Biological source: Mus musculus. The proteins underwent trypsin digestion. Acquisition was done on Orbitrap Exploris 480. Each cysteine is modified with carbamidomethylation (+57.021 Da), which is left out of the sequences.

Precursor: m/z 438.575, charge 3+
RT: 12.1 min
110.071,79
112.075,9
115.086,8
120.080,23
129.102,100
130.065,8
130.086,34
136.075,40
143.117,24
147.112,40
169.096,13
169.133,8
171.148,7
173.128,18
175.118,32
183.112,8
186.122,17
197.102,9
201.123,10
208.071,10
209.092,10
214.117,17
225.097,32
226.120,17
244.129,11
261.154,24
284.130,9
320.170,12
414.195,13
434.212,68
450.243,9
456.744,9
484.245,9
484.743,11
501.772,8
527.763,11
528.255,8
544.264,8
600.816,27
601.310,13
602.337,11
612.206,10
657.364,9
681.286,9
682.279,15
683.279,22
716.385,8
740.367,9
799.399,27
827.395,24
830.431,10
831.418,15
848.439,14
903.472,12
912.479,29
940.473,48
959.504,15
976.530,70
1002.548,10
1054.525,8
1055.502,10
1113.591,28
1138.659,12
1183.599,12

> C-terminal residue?
The residue is lysine (K).

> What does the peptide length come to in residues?
A total of 10 residues.

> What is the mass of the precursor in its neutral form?
Multiplying (m/z − 1.00728) by 3 gives a neutral mass of 1312.703 Da.

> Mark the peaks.
147.112 (y_1 +K), 261.154 (y_2 +N), 657.364 (y_5 +PWI), 976.530 (y_7 +YR), 1113.591 (y_8 +H), 600.816 (y_9(2+) +S), 201.123 (b_2 +IS), 940.473 (b_7), 129.102 (y_1-18), 130.086 (y_1-17), 244.129 (y_2-17), 959.504 (y_7-17), 1183.599 (y_9-17), 183.112 (b_2-18), 320.170 (b_3-18), 173.128 (a_2), 912.479 (a_7), 110.071 (immonium H), 136.075 (immonium Y)

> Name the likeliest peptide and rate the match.
1) ISHYRPWINK (99%)